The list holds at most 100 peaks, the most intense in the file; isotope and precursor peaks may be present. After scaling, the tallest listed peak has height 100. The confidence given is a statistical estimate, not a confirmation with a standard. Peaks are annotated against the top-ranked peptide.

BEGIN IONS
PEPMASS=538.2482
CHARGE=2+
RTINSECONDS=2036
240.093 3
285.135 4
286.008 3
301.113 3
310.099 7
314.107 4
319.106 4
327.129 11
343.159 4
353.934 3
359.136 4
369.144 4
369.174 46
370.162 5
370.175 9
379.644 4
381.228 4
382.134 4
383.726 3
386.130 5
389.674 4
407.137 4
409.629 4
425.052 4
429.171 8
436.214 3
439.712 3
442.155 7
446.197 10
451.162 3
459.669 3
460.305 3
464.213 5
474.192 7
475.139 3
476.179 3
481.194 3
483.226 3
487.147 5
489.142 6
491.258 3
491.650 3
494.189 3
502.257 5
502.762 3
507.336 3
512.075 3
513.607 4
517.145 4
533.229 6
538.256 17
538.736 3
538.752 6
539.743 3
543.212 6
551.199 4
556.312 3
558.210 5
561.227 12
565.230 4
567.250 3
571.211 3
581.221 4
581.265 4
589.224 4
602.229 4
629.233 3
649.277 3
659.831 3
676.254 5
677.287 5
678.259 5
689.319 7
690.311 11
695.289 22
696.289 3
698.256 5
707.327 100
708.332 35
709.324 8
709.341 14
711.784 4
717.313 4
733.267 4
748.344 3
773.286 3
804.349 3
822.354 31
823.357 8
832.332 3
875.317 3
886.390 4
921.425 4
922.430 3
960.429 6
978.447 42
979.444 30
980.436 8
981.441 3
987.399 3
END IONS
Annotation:
y6: 707.327
y7 +D: 822.354
y8 +V: 921.425
y9 +G: 978.447
b4: 369.174
b7 +PND: 695.289
y6-H2O: 689.319
y6-NH3: 690.311
y7-H2O: 804.349
y9-H2O: 960.429
b7-H2O: 677.287
b7-NH3: 678.259
DPN internal: 327.129
DPND internal: 442.155
PNDF internal: 474.192
PNDFS internal: 561.227
b4 iso1: 370.175
b7 iso1: 696.289
y6 iso1: 708.332
y6 iso2: 709.341
y7 iso1: 823.357
y8 iso1: 922.430
y9 iso1: 979.444
Candidate sequences:
1. PGVDPNDFSK | confident
Modifications: none; Monoisotopic mass: 1074.4982 Da; Share of listed intensity explained: 56%; Cleavages seen: 5 of 9; Neutral mass: 1074.482 Da; Specificity: one end was not made by the enzyme; Order not shown by the fragments: P5-D7, F8-K10

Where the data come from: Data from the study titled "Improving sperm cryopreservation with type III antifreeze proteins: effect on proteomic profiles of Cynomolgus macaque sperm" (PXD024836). Recorded for this sample: organism: Macaca fascicularis; material: sperm. Proteolysis: trypsin. Instrument: timsTOF Pro.